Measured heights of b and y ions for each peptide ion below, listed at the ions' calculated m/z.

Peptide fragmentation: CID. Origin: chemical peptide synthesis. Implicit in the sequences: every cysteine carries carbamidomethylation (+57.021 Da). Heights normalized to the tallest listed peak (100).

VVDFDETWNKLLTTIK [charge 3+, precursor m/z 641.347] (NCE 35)
#1 199.144 : 2 (b2)
#2 361.245 : 1 (y3)
#3 462.292 : 3 (y4)
#4 465.803 : 2 (y8++)
#5 558.842 : 2 (y9++)
#6 575.376 : 3 (y5)
#7 576.266 : 2 (b5)
#8 609.366 : 3 (y10++)
#9 617.791 : 1 (b10++)
#10 688.460 : 3 (y6)
#11 731.401 : 3 (y12++)
#12 804.935 : 8 (y13++)
#13 806.357 : 2 (b7)
#14 862.449 : 100 (y14++)
#15 911.983 : 10 (y15++)

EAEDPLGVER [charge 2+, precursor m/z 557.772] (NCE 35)
#1 175.119 : 11 (y1)
#2 201.087 : 8 (b2)
#3 287.171 : 5 (y5++)
#4 304.162 : 100 (y2)
#5 330.130 : 4 (b3)
#6 335.698 : 24 (y6++)
#7 393.211 : 5 (y7++)
#8 403.230 : 6 (y3)
#9 445.157 : 23 (b4)
#10 457.733 : 9 (y8++)
#11 460.251 : 70 (y4)
#12 493.251 : 5 (y9++)
#13 542.209 : 15 (b5)
#14 573.336 : 5 (y5)
#15 655.293 : 5 (b6)
#16 670.388 : 66 (y6)
#17 712.315 : 1 (b7)
#18 785.415 : 16 (y7)
#19 811.383 : 11 (b8)
#20 914.458 : 9 (y8)
#21 940.426 : 6 (b9)

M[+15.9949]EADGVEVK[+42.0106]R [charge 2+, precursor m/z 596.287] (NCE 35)
#1 175.119 : 6 (y1)
#2 277.085 : 26 (b2)
#3 345.224 : 26 (y2)
#4 348.122 : 26 (b3)
#5 365.216 : 7 (y6++)
#6 422.730 : 1 (y7++)
#7 444.293 : 29 (y3)
#8 458.248 : 4 (y8++)
#9 463.149 : 35 (b4)
#10 509.232 : 4 (b9++)
#11 520.171 : 11 (b5)
#12 522.770 : 6 (y9++)
#13 573.336 : 100 (y4)
#14 619.239 : 21 (b6)
#15 672.404 : 14 (y5)
#16 729.425 : 57 (y6)
#17 748.282 : 12 (b7)
#18 844.452 : 73 (y7)
#19 847.350 : 11 (b8)
#20 915.489 : 65 (y8)
#21 1017.456 : 14 (b9)
#22 1044.532 : 5 (y9)

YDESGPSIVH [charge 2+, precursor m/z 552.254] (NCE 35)
#1 156.077 : 2 (y1)
#2 255.145 : 19 (y2)
#3 279.098 : 78 (b2)
#4 305.171 : 2 (y6++)
#5 368.229 : 7 (y3)
#6 408.140 : 42 (b3)
#7 413.209 : 7 (y8++)
#8 455.261 : 5 (y4)
#9 495.172 : 39 (b4)
#10 609.336 : 93 (y6)
#11 649.246 : 1 (b6)
#12 696.367 : 100 (y7)
#13 736.278 : 2 (b7)
#14 825.410 : 83 (y8)
#15 849.362 : 5 (b8)
#16 940.437 : 13 (y9)
#17 948.431 : 7 (b9)

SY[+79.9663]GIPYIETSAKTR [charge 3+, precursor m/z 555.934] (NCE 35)
#1 276.167 : 1 (y2)
#2 331.069 : 9 (b2)
#3 332.193 : 4 (y6++)
#4 388.090 : 14 (b3)
#5 396.714 : 2 (y7++)
#6 404.262 : 2 (y3)
#7 453.256 : 3 (y8++)
#8 475.299 : 4 (y4)
#9 501.174 : 12 (b4)
#10 534.788 : 4 (y9++)
#11 562.331 : 4 (y5)
#12 583.314 : 100 (y10++)
#13 598.227 : 1 (b5)
#14 639.856 : 4 (y11++)
#15 663.378 : 7 (y6)
#16 668.367 : 18 (y12++)
#17 761.291 : 6 (b6)
#18 789.882 : 2 (y13++)
#19 792.421 : 8 (y7)
#20 874.375 : 2 (b7)
#21 905.505 : 3 (y8)

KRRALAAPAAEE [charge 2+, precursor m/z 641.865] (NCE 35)
#1 285.203 : 2 (b2)
#2 348.140 : 3 (y3)
#3 384.254 : 3 (b7++)
#4 432.780 : 4 (b8++)
#5 441.304 : 4 (b3)
#6 468.299 : 10 (b9++)
#7 503.817 : 11 (b10++)
#8 512.342 : 4 (b4)
#9 516.230 : 29 (y5)
#10 568.338 : 81 (b11++)
#11 577.817 : 100 (y11++)
#12 587.267 : 9 (y6)
#13 625.426 : 5 (b5)
#14 696.463 : 5 (b6)
#15 767.500 : 11 (b7)
#16 842.425 : 1 (y9)
#17 998.527 : 10 (y10)
#18 1006.627 : 2 (b10)

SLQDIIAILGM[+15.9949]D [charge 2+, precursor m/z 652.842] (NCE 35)
#1 281.080 : 1 (y2)
#2 338.102 : 5 (y3)
#3 451.186 : 32 (y4)
#4 557.293 : 16 (b5)
#5 564.270 : 6 (y5)
#6 635.307 : 100 (y6)
#7 670.377 : 53 (b6)
#8 741.414 : 5 (b7)
#9 748.391 : 16 (y7)
#10 854.498 : 29 (b8)
#11 967.582 : 6 (b9)

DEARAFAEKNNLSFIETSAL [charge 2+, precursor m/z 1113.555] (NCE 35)
#1 391.219 : 2 (y4)
#2 472.215 : 8 (b4)
#3 520.261 : 6 (y5)
#4 543.252 : 11 (b5)
#5 623.794 : 3 (b11++)
#6 633.345 : 5 (y6)
#7 668.859 : 3 (y12++)
#8 680.336 : 7 (b12++)
#9 690.321 : 38 (b6)
#10 723.852 : 6 (b13++)
#11 733.380 : 10 (y13++)
#12 761.358 : 46 (b7)
#13 768.899 : 2 (y14++)
#14 780.414 : 7 (y7)
#15 797.386 : 6 (b14++)
#16 842.433 : 6 (y15++)
#17 853.928 : 15 (b15++)
#18 867.446 : 8 (y8)
#19 877.952 : 7 (y16++)
#20 890.400 : 75 (b8)
#21 918.450 : 34 (b16++)
#22 956.002 : 9 (y17++)
#23 968.974 : 20 (b17++)
#24 980.530 : 10 (y9)
#25 991.521 : 86 (y18++)
#26 1012.490 : 21 (b18++)
#27 1018.495 : 32 (b9)
#28 1048.008 : 100 (b19++)
#29 1056.042 : 94 (y19++)
#30 1094.573 : 7 (y10)
#31 1132.538 : 14 (b10)
#32 1208.616 : 5 (y11)
#33 1246.581 : 13 (b11)
#34 1336.711 : 17 (y12)
#35 1359.665 : 36 (b12)
#36 1446.697 : 17 (b13)
#37 1465.753 : 6 (y13)
#38 1536.790 : 8 (y14)
#39 1593.766 : 18 (b14)
#40 1683.859 : 3 (y15)
#41 1706.850 : 21 (b15)
#42 1754.896 : 3 (y16)
#43 1835.892 : 3 (b16)

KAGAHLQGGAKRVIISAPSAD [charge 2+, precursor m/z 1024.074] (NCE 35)
#1 389.167 : 13 (y4)
#2 460.204 : 4 (y5)
#3 465.257 : 4 (b5)
#4 547.236 : 1 (y6)
#5 578.341 : 8 (b6)
#6 637.876 : 3 (b13++)
#7 660.320 : 4 (y7)
#8 694.418 : 6 (b14++)
#9 706.399 : 9 (b7)
#10 750.960 : 35 (b15++)
#11 763.421 : 5 (b8)
#12 773.404 : 3 (y8)
#13 791.949 : 1 (y16++)
#14 794.476 : 18 (b16++)
#15 820.442 : 13 (b9)
#16 829.994 : 100 (b17++)
#17 860.479 : 10 (y17++)
#18 878.521 : 5 (b18++)
#19 891.480 : 10 (b10)
#20 895.997 : 9 (y18++)
#21 922.037 : 12 (b19++)
#22 924.508 : 19 (y19++)
#23 957.555 : 42 (b20++)
#24 960.026 : 47 (y20++)
#25 1028.573 : 4 (y10)
#26 1156.668 : 5 (y11)
#27 1175.676 : 4 (b12)
#28 1227.706 : 4 (y12)
#29 1274.744 : 5 (b13)
#30 1284.727 : 5 (y13)
#31 1341.749 : 21 (y14)
#32 1387.828 : 14 (b14)
#33 1469.807 : 12 (y15)
#34 1500.912 : 15 (b15)
#35 1582.891 : 10 (y16)
#36 1587.944 : 3 (b16)
#37 1658.981 : 13 (b17)
#38 1719.950 : 3 (y17)

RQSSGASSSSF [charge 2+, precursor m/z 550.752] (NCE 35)
#1 166.086 : 22 (y1)
#2 253.118 : 63 (y2)
#3 285.167 : 8 (b2)
#4 294.148 : 3 (b6++)
#5 340.150 : 17 (y3)
#6 372.199 : 17 (b3)
#7 381.180 : 5 (b8++)
#8 427.182 : 15 (y4)
#9 459.231 : 100 (b4)
#10 468.212 : 49 (b10++)
#11 514.214 : 34 (y5)
#12 516.253 : 7 (b5)
#13 585.251 : 3 (y6)
#14 587.290 : 41 (b6)
#15 642.273 : 7 (y7)
#16 674.322 : 32 (b7)
#17 729.305 : 5 (y8)
#18 761.354 : 41 (b8)
#19 816.337 : 5 (y9)
#20 848.386 : 69 (b9)
#21 935.418 : 37 (b10)

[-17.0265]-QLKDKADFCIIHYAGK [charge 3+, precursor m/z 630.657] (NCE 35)
#1 204.134 : 9 (y2)
#2 225.123 : 2 (b2)
#3 275.171 : 14 (y3)
#4 288.150 : 9 (y5++)
#5 334.192 : 2 (b6++)
#6 344.692 : 9 (y6++)
#7 353.218 : 5 (b3)
#8 391.706 : 10 (b7++)
#9 401.235 : 5 (y7++)
#10 438.235 : 47 (y4)
#11 465.240 : 12 (b8++)
#12 468.245 : 30 (b4)
#13 481.250 : 20 (y8++)
#14 545.255 : 22 (b9++)
#15 554.784 : 55 (y9++)
#16 575.294 : 81 (y5)
#17 596.340 : 25 (b5)
#18 601.797 : 17 (b10++)
#19 612.298 : 25 (y10++)
#20 647.816 : 13 (y11++)
#21 658.339 : 8 (b11++)
#22 667.377 : 10 (b6)
#23 688.378 : 100 (y6)
#24 711.864 : 38 (y12++)
#25 726.869 : 60 (b12++)
#26 769.377 : 50 (y13++)
#27 782.404 : 59 (b7)
#28 801.462 : 63 (y7)
#29 808.401 : 40 (b13++)
#30 843.919 : 41 (b14++)
#31 872.430 : 59 (b15++)
#32 889.967 : 2 (y15++)
#33 929.473 : 12 (b8)
#34 961.492 : 20 (y8)
#35 1089.503 : 10 (b9)
#36 1108.561 : 8 (y9)
#37 1202.587 : 10 (b10)
#38 1223.588 : 2 (y10)
#39 1294.625 : 2 (y11)
#40 1315.672 : 8 (b11)